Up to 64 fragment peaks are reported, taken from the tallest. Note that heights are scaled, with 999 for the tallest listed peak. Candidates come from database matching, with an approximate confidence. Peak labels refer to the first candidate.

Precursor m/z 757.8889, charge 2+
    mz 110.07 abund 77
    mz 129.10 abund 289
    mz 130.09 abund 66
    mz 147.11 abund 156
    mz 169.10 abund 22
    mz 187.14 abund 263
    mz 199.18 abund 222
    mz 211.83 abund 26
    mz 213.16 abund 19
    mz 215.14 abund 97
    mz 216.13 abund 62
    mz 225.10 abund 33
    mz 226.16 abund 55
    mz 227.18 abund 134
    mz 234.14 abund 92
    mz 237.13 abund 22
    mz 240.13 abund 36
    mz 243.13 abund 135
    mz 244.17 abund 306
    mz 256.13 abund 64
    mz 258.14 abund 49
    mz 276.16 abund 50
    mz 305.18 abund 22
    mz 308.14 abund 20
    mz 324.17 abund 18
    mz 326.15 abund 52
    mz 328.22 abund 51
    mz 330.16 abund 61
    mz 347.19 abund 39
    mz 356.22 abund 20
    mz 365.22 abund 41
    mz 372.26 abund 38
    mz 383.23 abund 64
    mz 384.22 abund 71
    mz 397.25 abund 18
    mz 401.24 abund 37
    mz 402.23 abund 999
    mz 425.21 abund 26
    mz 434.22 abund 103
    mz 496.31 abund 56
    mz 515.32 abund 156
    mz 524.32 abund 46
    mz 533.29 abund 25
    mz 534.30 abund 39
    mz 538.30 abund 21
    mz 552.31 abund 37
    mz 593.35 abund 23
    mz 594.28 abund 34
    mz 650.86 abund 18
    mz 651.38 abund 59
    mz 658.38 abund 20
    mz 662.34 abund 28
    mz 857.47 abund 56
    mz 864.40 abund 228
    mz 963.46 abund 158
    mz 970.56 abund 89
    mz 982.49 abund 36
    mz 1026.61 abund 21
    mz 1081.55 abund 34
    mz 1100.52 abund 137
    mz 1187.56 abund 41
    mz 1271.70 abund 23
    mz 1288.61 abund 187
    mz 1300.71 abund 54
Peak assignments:
ion	m/z
y1+	147.11
y2+	276.16
y3+	347.19
y4+	434.22
y5+	533.29
y6+	662.34
y8+	864.40
y9+	963.46
y10+	1100.52
y11+	1187.56
y11++	594.28
y12+	1288.61
b2+	227.18
b3+	328.22
b5+	552.31
b6+	651.38
b9+	982.49
b10+	1081.55
y1-H2O+	129.10
y1-NH3+	130.09
y2-H2O+	258.14
y3-NH3+	330.16
b4-H2O+	397.25
b5-H2O+	534.30
a2+	199.18
a5+	524.32
internal TSH-H2O	308.14
internal SHV	324.17
internal TSH	326.15
internal TSHV	425.21
immonium H	110.07
Best match: LITSHVSDEVSAEK
Confidence in the match: very high
Theoretical neutral mass: 1513.7624 Da
Bond coverage: 11 of 13
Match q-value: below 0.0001
Protein: Farnesyl diphosphate synthase (ispA, P54383)
Protein positions: 125-138
Species: Bacillus subtilis
Order not shown by the fragments: S7-D8

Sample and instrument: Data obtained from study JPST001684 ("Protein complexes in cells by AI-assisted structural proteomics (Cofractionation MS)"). Organism(s): Bacillus subtilis subsp. subtilis str. 168. Conditions of this sample: strain: 168. Digest: trypsin. MS instrument: Q Exactive.